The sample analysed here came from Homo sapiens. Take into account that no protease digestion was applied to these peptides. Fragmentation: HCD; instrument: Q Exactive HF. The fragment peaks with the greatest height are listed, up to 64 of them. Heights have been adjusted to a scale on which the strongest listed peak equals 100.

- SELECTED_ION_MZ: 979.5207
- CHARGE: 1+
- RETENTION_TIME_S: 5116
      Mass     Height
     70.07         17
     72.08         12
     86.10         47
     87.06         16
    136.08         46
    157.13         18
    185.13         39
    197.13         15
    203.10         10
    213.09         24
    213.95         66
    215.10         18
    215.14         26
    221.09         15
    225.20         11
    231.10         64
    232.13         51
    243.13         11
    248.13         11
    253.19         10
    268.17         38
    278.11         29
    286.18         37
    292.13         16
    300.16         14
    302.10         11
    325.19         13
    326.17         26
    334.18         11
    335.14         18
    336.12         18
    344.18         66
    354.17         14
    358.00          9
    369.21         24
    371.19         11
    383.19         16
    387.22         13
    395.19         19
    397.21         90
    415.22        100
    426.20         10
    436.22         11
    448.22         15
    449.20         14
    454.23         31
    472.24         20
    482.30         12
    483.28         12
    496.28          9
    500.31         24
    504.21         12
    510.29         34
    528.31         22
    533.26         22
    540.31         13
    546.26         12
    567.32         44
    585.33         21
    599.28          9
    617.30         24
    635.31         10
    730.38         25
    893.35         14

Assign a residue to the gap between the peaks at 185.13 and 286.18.
The gap comes to 101.05. The residue that fits is threonine (T), residue mass 101.05.

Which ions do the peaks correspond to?
232.13 y2+ +NV; 395.19 y3+ +Y; 185.13 b2+ +AL; 286.18 b3+ +T; 415.22 b4+ +E; 528.31 b5+ +L; 585.33 b6+ +G; 397.21 b4-H2O+; 510.29 b5-H2O+; 567.32 b6-H2O+; 730.38 b7-H2O+; 157.13 a2+; 387.22 a4+; 500.31 a5+; 300.16 int(ELG); 326.17 int(LTE-H2O); 334.18 int(LGY); 335.14 int(GYN); 344.18 int(LTE); 448.22 int(LGYN); 72.08 imm(V); 86.10 imm(L/I); 87.06 imm(N); 136.08 imm(Y)

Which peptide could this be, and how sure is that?
1) ALTELGYNV - fairly confident, 90%

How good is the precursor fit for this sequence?
Theoretical m/z 979.5095; mass error +11.4 ppm.

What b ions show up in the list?
b2, b3, b4, b5 and b6.

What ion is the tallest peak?
The ion b4+ gives the peak at m/z 415.22; it corresponds to the first 4 residues (ALTE), charge 1+.